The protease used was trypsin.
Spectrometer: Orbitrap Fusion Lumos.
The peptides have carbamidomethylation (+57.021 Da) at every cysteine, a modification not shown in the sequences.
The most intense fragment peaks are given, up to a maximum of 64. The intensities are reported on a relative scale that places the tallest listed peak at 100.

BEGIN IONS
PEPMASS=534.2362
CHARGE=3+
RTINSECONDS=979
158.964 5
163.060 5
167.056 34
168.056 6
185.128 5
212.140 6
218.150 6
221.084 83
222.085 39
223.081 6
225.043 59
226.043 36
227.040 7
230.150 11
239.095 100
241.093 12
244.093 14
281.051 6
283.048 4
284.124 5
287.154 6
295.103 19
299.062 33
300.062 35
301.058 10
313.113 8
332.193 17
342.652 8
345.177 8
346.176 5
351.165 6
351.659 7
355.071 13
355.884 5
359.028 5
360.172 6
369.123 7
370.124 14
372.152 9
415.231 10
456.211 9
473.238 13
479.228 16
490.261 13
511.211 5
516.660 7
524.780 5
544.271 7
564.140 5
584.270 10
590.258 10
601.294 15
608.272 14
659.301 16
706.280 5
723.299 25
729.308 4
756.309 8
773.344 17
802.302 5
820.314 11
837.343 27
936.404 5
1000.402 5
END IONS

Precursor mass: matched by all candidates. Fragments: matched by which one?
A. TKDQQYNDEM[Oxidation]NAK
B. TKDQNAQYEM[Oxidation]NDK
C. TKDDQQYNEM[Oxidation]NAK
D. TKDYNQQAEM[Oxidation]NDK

(A)

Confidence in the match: 99%
Annotated peaks: 837.343 [y7] | 723.299 [y6] | 332.193 [y3] | 773.344 [y7-CH4SO] | 479.228 [y4] | 659.301 [y6-CH4SO] | 601.294 [b5] | 608.272 [y5] | 473.238 [b4] | 230.150 [b2] | 820.314 [y7-NH3] | 415.231 [y4-CH4SO] | 584.270 [b5-NH3] | 590.258 [y5-H2O] | 372.152 [internal-DQQ] | 456.211 [b4-NH3] | 345.177 [b3] | 544.271 [y5-CH4SO] | 212.140 [b2-H2O] | 218.150 [y2] | 1000.402 [y8] | 936.404 [y8-CH4SO]